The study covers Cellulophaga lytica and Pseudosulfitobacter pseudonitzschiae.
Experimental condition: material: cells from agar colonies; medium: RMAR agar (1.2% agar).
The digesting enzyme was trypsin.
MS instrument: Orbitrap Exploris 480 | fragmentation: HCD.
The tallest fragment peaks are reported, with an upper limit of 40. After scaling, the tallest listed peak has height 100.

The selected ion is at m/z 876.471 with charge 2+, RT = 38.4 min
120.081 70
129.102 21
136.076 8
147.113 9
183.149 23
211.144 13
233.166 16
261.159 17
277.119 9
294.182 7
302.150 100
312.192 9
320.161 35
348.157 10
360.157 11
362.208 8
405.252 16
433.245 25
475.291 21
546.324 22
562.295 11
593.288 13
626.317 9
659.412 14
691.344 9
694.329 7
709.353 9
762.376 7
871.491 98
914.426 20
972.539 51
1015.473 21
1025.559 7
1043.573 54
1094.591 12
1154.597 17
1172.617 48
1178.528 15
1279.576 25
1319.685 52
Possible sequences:
1. ATFLFEATPDIATQVK (99%)
Modifications: none | Elemental formula: C81H126N18O25 | Monoisotopic mass: 1750.9142 Da | Intensity explained: 79% | Protein match: Metallo-beta-lactamase domain-containing protein (Celly_1760, F0RBG2) | Organism: Cellulophaga lytica | Neutral mass: 1750.927 Da | Order not fixed by the main ion series: A1-F3, P9-D10, T13-V15
Peak labels: 120.081 [immonium F], 129.102 [y_1-H2O], 147.113 [y_1], 233.166 [FL-CO internal], 261.159 [FL internal], 277.119 [FE internal], 302.150 [b_3-H2O], 320.161 [b_3], 348.157 [FEA internal], 362.208 [TFL internal], 405.252 [a_4], 433.245 [b_4], 475.291 [y_4], 546.324 [y_5], 626.317 [PDIATQ internal], 659.412 [y_6], 691.344 [b_6-H2O], 709.353 [b_6], 762.376 [b_7-H2O], 871.491 [y_8], 972.539 [y_9], 1025.559 [y_10-H2O], 1043.573 [y_10], 1154.597 [y_11-H2O], 1172.617 [y_11], 1319.685 [y_12]